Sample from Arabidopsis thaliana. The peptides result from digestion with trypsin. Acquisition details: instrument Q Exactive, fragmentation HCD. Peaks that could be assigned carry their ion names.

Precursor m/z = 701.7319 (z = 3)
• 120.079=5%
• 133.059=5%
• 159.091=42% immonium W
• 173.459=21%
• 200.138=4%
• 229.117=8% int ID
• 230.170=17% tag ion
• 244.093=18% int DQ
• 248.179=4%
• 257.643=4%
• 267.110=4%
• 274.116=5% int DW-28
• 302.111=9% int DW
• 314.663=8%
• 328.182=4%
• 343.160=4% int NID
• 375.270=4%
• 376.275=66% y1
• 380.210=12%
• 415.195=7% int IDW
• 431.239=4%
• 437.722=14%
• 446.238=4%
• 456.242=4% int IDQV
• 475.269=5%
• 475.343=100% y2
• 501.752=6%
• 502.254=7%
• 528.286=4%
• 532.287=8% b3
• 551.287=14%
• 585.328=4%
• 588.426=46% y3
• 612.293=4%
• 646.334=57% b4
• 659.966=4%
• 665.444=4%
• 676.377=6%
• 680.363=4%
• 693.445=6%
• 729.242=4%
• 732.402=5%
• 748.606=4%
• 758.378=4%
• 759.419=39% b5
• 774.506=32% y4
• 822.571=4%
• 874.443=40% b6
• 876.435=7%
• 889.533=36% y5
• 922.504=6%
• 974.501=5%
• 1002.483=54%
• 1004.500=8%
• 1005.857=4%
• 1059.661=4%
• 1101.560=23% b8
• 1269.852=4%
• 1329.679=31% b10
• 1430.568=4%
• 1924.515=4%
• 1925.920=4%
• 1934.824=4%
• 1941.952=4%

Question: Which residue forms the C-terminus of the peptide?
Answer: K (lysine).

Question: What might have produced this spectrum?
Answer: [TMT6plex]-NSTNIDQVIDWLVK[TMT6plex]
Match confidence: firm
Next best: none